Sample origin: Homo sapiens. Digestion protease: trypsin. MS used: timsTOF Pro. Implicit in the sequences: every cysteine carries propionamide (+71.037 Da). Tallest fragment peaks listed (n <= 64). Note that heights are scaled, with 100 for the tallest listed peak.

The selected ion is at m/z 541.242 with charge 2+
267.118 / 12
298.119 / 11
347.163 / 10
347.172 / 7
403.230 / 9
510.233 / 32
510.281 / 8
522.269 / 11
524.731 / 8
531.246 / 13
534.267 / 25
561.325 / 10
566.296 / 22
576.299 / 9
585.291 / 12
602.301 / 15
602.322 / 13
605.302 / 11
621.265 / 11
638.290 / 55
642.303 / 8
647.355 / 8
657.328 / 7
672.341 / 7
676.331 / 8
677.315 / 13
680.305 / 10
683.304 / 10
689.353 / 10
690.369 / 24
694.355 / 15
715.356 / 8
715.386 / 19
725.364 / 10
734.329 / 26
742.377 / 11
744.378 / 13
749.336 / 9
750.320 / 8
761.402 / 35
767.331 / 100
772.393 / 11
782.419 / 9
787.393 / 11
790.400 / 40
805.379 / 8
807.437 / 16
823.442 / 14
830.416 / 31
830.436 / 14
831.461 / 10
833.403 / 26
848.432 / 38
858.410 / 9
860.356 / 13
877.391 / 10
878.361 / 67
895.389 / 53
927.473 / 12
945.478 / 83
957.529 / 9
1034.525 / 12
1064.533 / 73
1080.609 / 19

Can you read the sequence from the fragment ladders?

Precursor m/z 541.242 at 2+ works out to 1080.469 Da neutral mass.

Starting from water plus a proton (19.018), the y series reads from the C-terminus:
y 347.172: +328.154 = a gap, left open
y 510.233: +163.061 = Y
y 638.290: +128.057 = Q
y 767.331: +129.041 = E
y 895.389: +128.058 = Q
From the end of the y ladder to the whole peptide (MH+): 186.09 = W

The steps fix WQEQY{328.154}, where a mass stands for residues that they leave open.

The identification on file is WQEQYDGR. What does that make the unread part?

328.154 Da is DGR, whose residues add up to 328.150.
The whole peptide comes to 1080.462 Da, against 1080.469 measured.

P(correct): 0.99
Marked peaks: 298.119 b2-NH3 | 347.172 y3 | 510.233 y4 | 621.265 y5-NH3 | 638.290 y5 | 749.336 y6-H2O | 750.320 y6-NH3 | 767.331 y6 | 877.391 y7-H2O | 878.361 y7-NH3 | 895.389 y7